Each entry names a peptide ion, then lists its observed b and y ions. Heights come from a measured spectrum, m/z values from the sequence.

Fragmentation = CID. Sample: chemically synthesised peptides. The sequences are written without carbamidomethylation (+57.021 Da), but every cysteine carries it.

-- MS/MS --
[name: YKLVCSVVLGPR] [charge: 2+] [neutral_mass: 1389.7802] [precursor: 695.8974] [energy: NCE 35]
|peak_mz|Relative intensity|annotation|
|:---|:---|:---|
|272.172|2|y2|
|292.166|24|b2|
|320.711|1|y6++|
|329.193|16|y3|
|364.227|1|y7++|
|376.194|1|b6++|
|405.250|20|b3|
|425.728|1|b7++|
|442.277|14|y4|
|444.242|1|y8++|
|475.262|1|b8++|
|504.318|23|b4|
|541.346|17|y5|
|550.318|1|y10++|
|560.315|1|b10++|
|614.366|22|y11++|
|640.414|10|y6|
|664.349|14|b5|
|727.446|28|y7|
|751.381|3|b6|
|850.449|8|b7|
|887.477|100|y8|
|949.518|9|b8|
|986.545|74|y9|
|1062.602|15|b9|
|1099.629|97|y10|
|1119.623|3|b10|
|1216.676|1|b11|
|1227.724|1|y11|

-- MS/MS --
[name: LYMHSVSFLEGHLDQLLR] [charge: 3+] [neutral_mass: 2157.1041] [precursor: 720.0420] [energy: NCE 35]
|peak_mz|Relative intensity|annotation|
|:---|:---|:---|
|265.176|2|y4++|
|273.131|1|b4++|
|277.155|10|b2|
|288.203|8|y2|
|322.690|1|y5++|
|366.181|4|b6++|
|379.232|2|y6++|
|401.287|5|y3|
|408.195|3|b3|
|447.761|12|y7++|
|476.272|14|y8++|
|483.231|4|b8++|
|529.346|19|y4|
|540.793|10|y9++|
|545.254|13|b4|
|597.336|10|y10++|
|604.294|7|b10++|
|632.286|8|b5|
|644.373|32|y5|
|670.870|11|y11++|
|701.335|48|b12++|
|714.386|5|y12++|
|731.354|4|b6|
|757.457|33|y6|
|763.920|18|y13++|
|807.436|95|y14++|
|815.390|17|b14++|
|818.387|10|b7|
|875.965|100|y15++|
|879.419|8|b15++|
|894.516|9|y7|
|935.961|21|b16++|
|941.486|61|y16++|
|951.537|17|y8|
|965.455|10|b8|
|992.503|8|b17++|
|1023.017|5|y17++|
|1078.539|7|b9|
|1080.580|8|y9|
|1193.664|6|y10|
|1207.582|9|b10|
|1264.603|5|b11|
|1340.732|1|y11|
|1427.764|1|y12|
|1526.833|1|y13|

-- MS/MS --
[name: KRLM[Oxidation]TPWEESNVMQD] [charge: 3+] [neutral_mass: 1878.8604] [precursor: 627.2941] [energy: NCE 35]
|peak_mz|Relative intensity|annotation|
|:---|:---|:---|
|262.103|7|y2|
|273.165|1|b4++|
|285.203|1|b2|
|323.689|1|b5++|
|372.215|1|b6++|
|393.144|5|y3|
|398.287|1|b3|
|465.255|2|b7++|
|492.212|1|y4|
|529.776|4|b8++|
|545.323|2|b4|
|594.298|4|b9++|
|637.814|1|b10++|
|646.370|1|b5|
|693.287|1|y6|
|694.835|9|b11++|
|743.423|1|b6|
|744.369|100|b12++|
|809.889|91|b13++|
|822.330|1|y7|
|873.919|51|b14++|
|876.390|7|y14++|
|929.503|1|b7|
|951.372|1|y8|
|1058.545|1|b8|
|1137.452|1|y9|
|1187.588|1|b9|
|1234.505|1|y10|
|1335.552|1|y11|

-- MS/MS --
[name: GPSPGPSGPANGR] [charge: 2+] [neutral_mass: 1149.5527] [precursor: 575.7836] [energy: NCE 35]
|peak_mz|Relative intensity|annotation|
|:---|:---|:---|
|175.119|1|y1|
|232.140|1|y2|
|242.114|2|b3|
|286.151|1|y6++|
|329.667|1|y7++|
|339.166|1|b4|
|346.183|1|y3|
|378.193|8|y8++|
|396.188|2|b5|
|406.704|2|y9++|
|417.220|1|y4|
|455.230|100|y10++|
|493.241|1|b6|
|498.746|13|y11++|
|514.273|3|y5|
|547.273|1|y12++|
|571.295|2|y6|
|580.273|1|b7|
|637.294|1|b8|
|658.327|1|y7|
|734.347|1|b9|
|755.379|8|y8|
|805.384|1|b10|
|812.401|4|y9|
|909.454|8|y10|
|919.427|1|b11|
|976.448|1|b12|
|996.486|3|y11|

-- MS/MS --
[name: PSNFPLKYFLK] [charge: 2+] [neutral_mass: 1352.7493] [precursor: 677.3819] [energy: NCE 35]
|peak_mz|Relative intensity|annotation|
|:---|:---|:---|
|260.197|4|y2|
|299.135|11|b3|
|406.257|1|y6++|
|407.265|8|y3|
|446.203|18|b4|
|474.253|2|b8++|
|528.318|5|y8++|
|570.329|19|y4|
|585.340|27|y9++|
|604.329|10|b10++|
|628.856|30|y10++|
|656.340|36|b6|
|698.424|6|y5|
|784.435|14|b7|
|811.508|6|y6|
|908.560|100|y7|
|947.499|6|b8|
|1055.629|15|y8|
|1094.567|13|b9|
|1169.672|10|y9|
|1207.651|32|b10|
|1256.704|4|y10|

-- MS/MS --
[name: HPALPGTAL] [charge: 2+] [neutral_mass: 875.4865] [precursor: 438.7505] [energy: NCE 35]
|peak_mz|Relative intensity|annotation|
|:---|:---|:---|
|132.102|15|y1|
|203.139|22|y2|
|235.119|3|b2|
|287.161|1|b6++|
|304.187|2|y3|
|306.156|2|b3|
|337.685|5|b7++|
|361.208|1|y4|
|373.203|96|b8++|
|419.240|78|b4|
|458.261|85|y5|
|516.293|1|b5|
|571.345|2|y6|
|573.314|3|b6|
|642.382|2|y7|
|674.362|43|b7|
|739.435|1|y8|
|745.399|100|b8|

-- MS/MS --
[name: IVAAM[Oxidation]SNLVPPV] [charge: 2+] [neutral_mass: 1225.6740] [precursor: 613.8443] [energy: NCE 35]
|peak_mz|Relative intensity|annotation|
|:---|:---|:---|
|213.160|1|b2|
|215.139|11|y2|
|284.197|1|b3|
|312.192|74|y3|
|355.234|1|b4|
|411.260|2|y4|
|502.269|1|b5|
|524.344|1|y5|
|589.301|1|b6|
|638.387|1|y6|
|703.344|1|b7|
|725.419|1|y7|
|816.428|1|b8|
|872.455|1|y8|
|915.497|100|b9|
|943.492|1|y9|
|1012.550|4|b10|
|1014.529|1|y10|
|1109.602|1|b11|

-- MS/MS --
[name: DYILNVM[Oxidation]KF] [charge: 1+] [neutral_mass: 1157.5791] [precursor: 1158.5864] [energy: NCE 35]
|peak_mz|Relative intensity|annotation|
|:---|:---|:---|
|392.182|12|b3|
|441.217|29|y3|
|505.266|9|b4|
|540.285|17|y4|
|619.309|19|b5|
|654.328|34|y5|
|718.377|100|b6|
|767.412|37|y6|
|865.412|28|b7|
|880.496|14|y7|
|993.507|9|b8|
|1043.559|57|y8|

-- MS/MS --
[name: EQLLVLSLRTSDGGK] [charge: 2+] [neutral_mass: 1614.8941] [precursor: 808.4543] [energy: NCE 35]
|peak_mz|Relative intensity|annotation|
|:---|:---|:---|
|258.108|5|b2|
|261.156|19|y3|
|371.193|13|b3|
|376.183|4|y4|
|417.227|1|y8++|
|463.215|4|y5|
|484.277|9|b4|
|517.285|3|y10++|
|564.262|13|y6|
|566.820|7|y11++|
|577.351|1|b10++|
|583.345|11|b5|
|623.362|19|y12++|
|678.380|6|b12++|
|679.904|36|y13++|
|696.429|7|b6|
|720.363|20|y7|
|735.402|10|b14++|
|743.933|27|y14++|
|783.461|3|b7|
|833.448|20|y8|
|896.545|2|b8|
|920.480|74|y9|
|1033.564|100|y10|
|1052.646|14|b9|
|1132.632|66|y11|
|1153.694|4|b10|
|1240.726|6|b11|
|1245.716|23|y12|
|1355.753|53|b12|
|1358.800|11|y13|
|1412.774|3|b13|
|1469.796|7|b14|
|1486.859|1|y14|

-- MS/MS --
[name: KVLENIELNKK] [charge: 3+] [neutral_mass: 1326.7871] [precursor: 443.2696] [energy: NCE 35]
|peak_mz|Relative intensity|annotation|
|:---|:---|:---|
|138.108|1|y2++|
|147.113|5|y1|
|171.131|2|b3++|
|195.129|2|y3++|
|228.171|3|b2|
|251.671|8|y4++|
|275.208|3|y2|
|292.674|2|b5++|
|316.192|5|y5++|
|341.255|5|b3|
|349.216|3|b6++|
|372.734|14|y6++|
|389.251|12|y3|
|413.737|7|b7++|
|429.756|17|y7++|
|470.279|7|b8++|
|470.297|7|b4|
|494.277|4|y8++|
|502.335|43|y4|
|527.301|3|b9++|
|550.819|100|y9++|
|584.340|22|b5|
|591.348|10|b10++|
|600.353|92|y10++|
|631.377|40|y5|
|697.424|12|b6|
|744.461|2|y6|
|826.467|3|b7|
|858.504|1|y7|
|939.551|1|b8|
|987.547|1|y8|
|1053.594|1|b9|

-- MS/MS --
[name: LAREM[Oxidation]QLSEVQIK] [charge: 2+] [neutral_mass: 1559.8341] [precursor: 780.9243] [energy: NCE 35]
|peak_mz|Relative intensity|annotation|
|:---|:---|:---|
|260.197|24|y2|
|341.230|12|b3|
|352.203|1|y6++|
|373.187|1|b6++|
|388.255|25|y3|
|429.729|6|b7++|
|470.272|15|b4|
|472.774|5|y8++|
|473.245|3|b8++|
|487.324|66|y4|
|537.766|46|b9++|
|546.292|4|y9++|
|587.300|44|b10++|
|610.813|8|y10++|
|616.366|23|y5|
|617.308|19|b5|
|651.330|62|b11++|
|688.864|8|y11++|
|703.398|35|y6|
|707.872|41|b12++|
|724.382|4|y12++|
|745.366|32|b6|
|816.483|12|y7|
|858.450|51|b7|
|944.541|11|y8|
|945.482|25|b8|
|1074.525|100|b9|
|1091.577|8|y9|
|1173.593|68|b10|
|1220.619|5|y10|
|1301.652|77|b11|
|1376.720|1|y11|
|1414.736|34|b12|